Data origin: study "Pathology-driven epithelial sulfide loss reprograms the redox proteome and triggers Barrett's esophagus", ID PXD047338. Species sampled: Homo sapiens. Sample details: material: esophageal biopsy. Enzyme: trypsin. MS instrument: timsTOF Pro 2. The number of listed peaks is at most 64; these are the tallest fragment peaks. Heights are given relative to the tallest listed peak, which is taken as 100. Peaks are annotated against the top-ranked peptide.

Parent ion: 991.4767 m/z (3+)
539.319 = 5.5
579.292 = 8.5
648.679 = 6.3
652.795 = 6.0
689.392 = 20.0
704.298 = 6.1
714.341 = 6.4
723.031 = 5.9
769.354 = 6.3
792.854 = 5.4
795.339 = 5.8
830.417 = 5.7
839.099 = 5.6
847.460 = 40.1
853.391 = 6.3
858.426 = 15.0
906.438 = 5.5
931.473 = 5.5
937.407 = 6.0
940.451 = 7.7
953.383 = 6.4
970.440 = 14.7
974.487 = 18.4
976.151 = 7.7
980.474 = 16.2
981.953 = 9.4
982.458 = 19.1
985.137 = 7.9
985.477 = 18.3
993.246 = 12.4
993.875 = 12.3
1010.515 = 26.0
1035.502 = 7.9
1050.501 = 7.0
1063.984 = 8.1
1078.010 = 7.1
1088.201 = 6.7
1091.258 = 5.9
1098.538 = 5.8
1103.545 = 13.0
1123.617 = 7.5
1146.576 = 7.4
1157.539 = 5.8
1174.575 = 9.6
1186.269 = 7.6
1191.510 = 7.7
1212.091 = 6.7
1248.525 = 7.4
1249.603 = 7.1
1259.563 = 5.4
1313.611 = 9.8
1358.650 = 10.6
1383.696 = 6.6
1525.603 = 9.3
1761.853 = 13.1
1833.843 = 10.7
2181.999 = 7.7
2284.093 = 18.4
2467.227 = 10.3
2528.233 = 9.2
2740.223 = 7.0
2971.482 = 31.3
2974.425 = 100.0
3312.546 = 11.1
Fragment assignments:
689.392 → y6
847.460 → y8
1010.515 → y9
1123.617 → y10
714.341 → b6
974.487 → b8
1103.545 → b9
1174.575 → b10
981.953 → b17++
2284.093 → b20
1157.539 → b10-NH3
1146.576 → a10
985.477 → precursor-H2O+++
982.458 → b17++ iso1
Assignment: DIQDNKFIEAGQFNDNLYGTSIQSVR, probable
Modified residues: none | Elemental formula: C129H198N36O45 | Precursor mass error: -7.7 ppm | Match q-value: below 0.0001 | Species: Homo sapiens | Neutral mass: 2971.408 Da